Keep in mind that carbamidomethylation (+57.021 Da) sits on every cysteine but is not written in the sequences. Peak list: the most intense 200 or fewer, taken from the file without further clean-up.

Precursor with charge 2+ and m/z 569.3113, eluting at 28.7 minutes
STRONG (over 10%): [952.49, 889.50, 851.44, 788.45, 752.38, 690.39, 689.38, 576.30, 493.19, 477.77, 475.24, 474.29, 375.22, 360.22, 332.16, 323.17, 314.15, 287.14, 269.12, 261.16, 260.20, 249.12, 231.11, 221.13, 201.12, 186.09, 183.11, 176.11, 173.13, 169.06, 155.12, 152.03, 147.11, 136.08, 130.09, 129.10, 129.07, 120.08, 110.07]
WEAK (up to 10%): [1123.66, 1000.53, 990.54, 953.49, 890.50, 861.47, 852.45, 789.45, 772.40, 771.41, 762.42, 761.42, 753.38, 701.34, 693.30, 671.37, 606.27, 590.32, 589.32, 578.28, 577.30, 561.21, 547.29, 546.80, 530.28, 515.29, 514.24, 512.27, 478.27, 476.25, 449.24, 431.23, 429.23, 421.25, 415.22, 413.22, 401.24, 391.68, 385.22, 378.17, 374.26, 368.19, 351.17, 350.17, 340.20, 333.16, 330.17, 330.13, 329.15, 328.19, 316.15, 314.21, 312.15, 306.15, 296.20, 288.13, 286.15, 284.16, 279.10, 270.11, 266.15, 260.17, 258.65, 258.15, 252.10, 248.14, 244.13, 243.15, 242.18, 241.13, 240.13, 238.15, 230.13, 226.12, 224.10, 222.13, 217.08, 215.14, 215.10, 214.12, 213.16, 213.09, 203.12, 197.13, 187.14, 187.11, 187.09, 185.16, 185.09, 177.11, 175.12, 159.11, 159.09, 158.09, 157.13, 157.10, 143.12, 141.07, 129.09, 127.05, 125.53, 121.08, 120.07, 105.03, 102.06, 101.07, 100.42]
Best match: FTTVITDVNK, probability 0.99
Modified residues: none; Calculated mass: 1136.6077 Da; Bonds covered: 8 of 9; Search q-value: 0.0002; Protein match: Complement C1q subcomponent subunit C (c1qc, A0ABM3CI90); Position in protein: 135-144; Taxon: Salmo salar
What each peak is: {"120.08": "imm F", "121.08": "imm F M+1", "129.10": "y1-H2O", "130.09": "y1-NH3", "147.11": "y1", "221.13": "a2", "222.13": "a2 M+1", "231.11": "b2-H2O", "243.15": "y2-H2O", "244.13": "y2-NH3", "249.12": "b2", "261.16": "y2", "296.20": "TVI-H2O internal", "312.15": "ITD-H2O internal", "314.21": "TVI internal", "316.15": "TDV internal", "330.17": "ITD internal", "332.16": "b3-H2O", "333.16": "b3-H2O M+1", "350.17": "b3", "360.22": "y3", "421.25": "a4", "429.23": "VITD internal", "431.23": "b4-H2O", "449.24": "b4", "576.30": "y5", "577.30": "y5 M+1", "671.37": "y6-H2O", "689.38": "y6", "690.39": "y6 M+1", "788.45": "y7", "789.45": "y7 M+1", "889.50": "y8", "890.50": "y8 M+1", "990.54": "y9"}
Further peaks fit a co-eluting peptide: GQTVYDVDLK (2+), giving b2 186.09, y2 260.20, b3 287.14, y3 375.22, y4 474.29, y5 589.32, y6 752.38, y8 952.49

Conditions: The biological material was derived from Salmo salar. Recorded for this sample: material: blood serum. enzyme=trypsin. Measured on Q Exactive (HCD).